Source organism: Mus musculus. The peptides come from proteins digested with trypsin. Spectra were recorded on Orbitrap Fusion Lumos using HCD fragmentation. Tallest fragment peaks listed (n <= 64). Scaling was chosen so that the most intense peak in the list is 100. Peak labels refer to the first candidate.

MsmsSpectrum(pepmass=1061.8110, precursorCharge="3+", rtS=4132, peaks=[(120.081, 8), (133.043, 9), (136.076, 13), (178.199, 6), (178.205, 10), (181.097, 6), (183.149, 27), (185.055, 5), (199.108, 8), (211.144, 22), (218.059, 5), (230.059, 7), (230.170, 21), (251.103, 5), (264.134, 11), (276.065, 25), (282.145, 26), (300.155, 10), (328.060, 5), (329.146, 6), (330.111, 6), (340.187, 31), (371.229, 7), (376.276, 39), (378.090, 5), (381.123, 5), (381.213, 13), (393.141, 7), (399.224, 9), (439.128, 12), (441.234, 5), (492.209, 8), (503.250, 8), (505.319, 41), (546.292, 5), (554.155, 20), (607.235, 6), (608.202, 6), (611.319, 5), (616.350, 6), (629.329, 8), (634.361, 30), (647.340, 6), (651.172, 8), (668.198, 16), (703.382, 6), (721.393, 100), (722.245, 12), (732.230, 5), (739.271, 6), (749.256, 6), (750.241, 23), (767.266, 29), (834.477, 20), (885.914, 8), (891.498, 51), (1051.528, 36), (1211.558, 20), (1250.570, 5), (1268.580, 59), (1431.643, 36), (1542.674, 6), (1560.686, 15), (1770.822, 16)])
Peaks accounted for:
* 376.276 = y1 +K(+229.16)
* 505.319 = y2 +E
* 634.361 = y3 +E
* 721.393 = y4 +S
* 834.477 = y5 +L
* 891.498 = y6 +G
* 1051.528 = y7 +C(+57.02)
* 1211.558 = y8 +C(+57.02)
* 1268.580 = y9 +G
* 1431.643 = y10 +Y
* 1560.686 = y11 +E
* 1770.822 = y13 +PL
* 885.914 = y13^2
* 276.065 = b2 +C(+57.02)D
* 439.128 = b3 +Y
* 554.155 = b4 +D
* 668.198 = b5 +N
* 767.266 = b6 +V
* 616.350 = y3-H2O
* 703.382 = y4-H2O
* 1250.570 = y9-H2O
* 1542.674 = y11-H2O
* 651.172 = b5-NH3
* 749.256 = b6-H2O
* 750.241 = b6-NH3
* 133.043 = a1
* 739.271 = a6
* 181.097 = internal PT-H2O
* 183.149 = internal PL-CO
* 199.108 = internal PT
* 211.144 = internal PL
* 218.059 = internal GC(+57.02)
* 282.145 = internal PTT-H2O
* 300.155 = internal PTT
* 329.146 = internal DNV
* 340.187 = internal PLE
* 378.090 = internal GC(+57.02)C(+57.02)
* 381.123 = internal YGC(+57.02)
* 393.141 = internal YDN
* 399.224 = internal VPTT
* 441.234 = internal TPLE
* 492.209 = internal YDNV
* 503.250 = internal PLEY
* 546.292 = internal PTTVF
* 647.340 = internal PTTVFT
* 120.081 = imm. F
* 136.076 = imm. Y
* 230.170 = intact tag
Potential peptides:
  C(+57.02)DYDNVPTTVFTPLEYGC(+57.02)C(+57.02)GLSEEK(+229.16), firm, 99%
Mods: carbamidomethylation on C1, carbamidomethylation on C18, carbamidomethylation on C19 and a TMT 6/10/11-plex tag on K25; Formula: C134[13C]4H208N31[15N]O48S3; Share of listed intensity explained: 89%; Backbone bonds with an ion: 17 of 24; Protein: Thioredoxin reductase 1, cytoplasmic (Txnrd1, Q9JMH6); Location: 479-503; Order not fixed by the main ion series: C1-D2, P7-T12, P13-L14